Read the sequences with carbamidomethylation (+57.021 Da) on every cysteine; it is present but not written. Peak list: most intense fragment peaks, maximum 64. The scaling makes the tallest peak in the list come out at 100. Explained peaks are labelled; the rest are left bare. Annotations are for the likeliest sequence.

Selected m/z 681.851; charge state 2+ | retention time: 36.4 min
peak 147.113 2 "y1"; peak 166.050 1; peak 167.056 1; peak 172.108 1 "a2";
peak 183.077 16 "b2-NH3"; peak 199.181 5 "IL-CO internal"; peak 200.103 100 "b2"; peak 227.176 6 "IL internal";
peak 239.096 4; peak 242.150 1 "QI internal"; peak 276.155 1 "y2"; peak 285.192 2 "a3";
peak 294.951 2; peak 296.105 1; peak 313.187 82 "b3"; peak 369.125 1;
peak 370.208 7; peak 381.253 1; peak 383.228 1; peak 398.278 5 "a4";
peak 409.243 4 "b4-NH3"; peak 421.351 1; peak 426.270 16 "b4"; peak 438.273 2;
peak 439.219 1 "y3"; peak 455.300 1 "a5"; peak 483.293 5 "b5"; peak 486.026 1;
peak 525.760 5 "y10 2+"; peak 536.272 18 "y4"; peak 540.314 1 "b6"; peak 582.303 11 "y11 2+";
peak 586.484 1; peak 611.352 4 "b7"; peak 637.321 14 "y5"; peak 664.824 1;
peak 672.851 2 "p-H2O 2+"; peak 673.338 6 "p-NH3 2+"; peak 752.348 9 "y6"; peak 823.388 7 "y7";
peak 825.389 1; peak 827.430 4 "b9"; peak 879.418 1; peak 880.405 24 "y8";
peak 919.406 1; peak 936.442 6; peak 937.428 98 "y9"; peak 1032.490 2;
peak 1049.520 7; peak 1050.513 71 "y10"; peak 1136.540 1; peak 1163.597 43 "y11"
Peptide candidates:
#1 AQILGGAN[Deamidated]TPYEK: secure, 99%
Formula: C60H95N15O21
Theoretical neutral mass: 1361.6827 Da
Explained intensity: 93%
Bond coverage: 11 of 12
From protein: Ubiquitin-conjugating enzyme E2 T (UBE2T, Q9NPD8)

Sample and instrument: Source species: Homo sapiens. The protease here was trypsin. Fragmentation was carried out by HCD.